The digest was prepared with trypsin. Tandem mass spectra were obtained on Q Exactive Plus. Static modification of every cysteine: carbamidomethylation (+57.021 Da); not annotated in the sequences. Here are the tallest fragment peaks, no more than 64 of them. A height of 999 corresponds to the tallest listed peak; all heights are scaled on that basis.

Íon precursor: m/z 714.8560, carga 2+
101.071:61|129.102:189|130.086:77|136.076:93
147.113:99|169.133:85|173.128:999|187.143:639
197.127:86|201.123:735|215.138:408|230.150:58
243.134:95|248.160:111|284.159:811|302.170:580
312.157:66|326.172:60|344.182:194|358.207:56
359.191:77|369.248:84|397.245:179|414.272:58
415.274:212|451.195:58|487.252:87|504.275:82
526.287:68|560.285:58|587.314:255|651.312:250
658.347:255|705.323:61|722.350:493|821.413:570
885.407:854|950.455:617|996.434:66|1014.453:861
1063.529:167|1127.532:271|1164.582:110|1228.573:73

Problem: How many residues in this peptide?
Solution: 12 residues long.

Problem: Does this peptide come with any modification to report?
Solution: Yes. Modification(s): oxidation on M8.

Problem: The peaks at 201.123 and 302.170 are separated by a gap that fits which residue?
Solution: Here the gap is 101.047, a match for threonine (T) with its residue mass of 101.048.

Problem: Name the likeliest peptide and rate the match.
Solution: SLTLEYAM[Oxidation]QQTK (prob. 0.99)

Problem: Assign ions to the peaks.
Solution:
m/z 101.071: immonium Q
m/z 129.102: y1-H2O+
m/z 130.086: y1-NH3+
m/z 136.076: immonium Y
m/z 147.113: y1+
m/z 173.128: a2+
m/z 187.143: int(LT-CO)
m/z 197.127: int(LT-H2O)
m/z 201.123: b2+
m/z 215.138: int(LT)
m/z 230.150: y2-H2O+
m/z 243.134: int(LE)
m/z 248.160: y2+
m/z 284.159: b3-H2O+
m/z 302.170: b3+
m/z 326.172: int(TLE-H2O)
m/z 344.182: int(TLE)
m/z 358.207: y3-H2O+
m/z 359.191: y3-NH3+
m/z 397.245: b4-H2O+
m/z 487.252: y4-NH3+
m/z 504.275: y4+
m/z 526.287: b5-H2O+
m/z 587.314: y5-CH4SO+
m/z 651.312: y5+
m/z 658.347: y6-CH4SO+
m/z 705.323: y6-NH3+
m/z 722.350: y6+
m/z 821.413: y7-CH4SO+
m/z 885.407: y7+
m/z 950.455: y8-CH4SO+
m/z 996.434: y8-H2O+
m/z 1014.453: y8+
m/z 1127.532: y9+
m/z 1164.582: y10-CH4SO+
m/z 1228.573: y10+

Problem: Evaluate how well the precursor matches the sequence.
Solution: The theoretical m/z is 714.8556, which gives an error of +0.6 ppm.

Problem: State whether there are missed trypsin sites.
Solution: No missed cleavages.

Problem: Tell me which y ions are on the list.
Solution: y1, y2, y4, y5, y6, y7, y8, y9 and y10.

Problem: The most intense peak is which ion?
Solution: mz=173.128; ion=a2+; description=the first 2 residues (SL), charge 1+, minus CO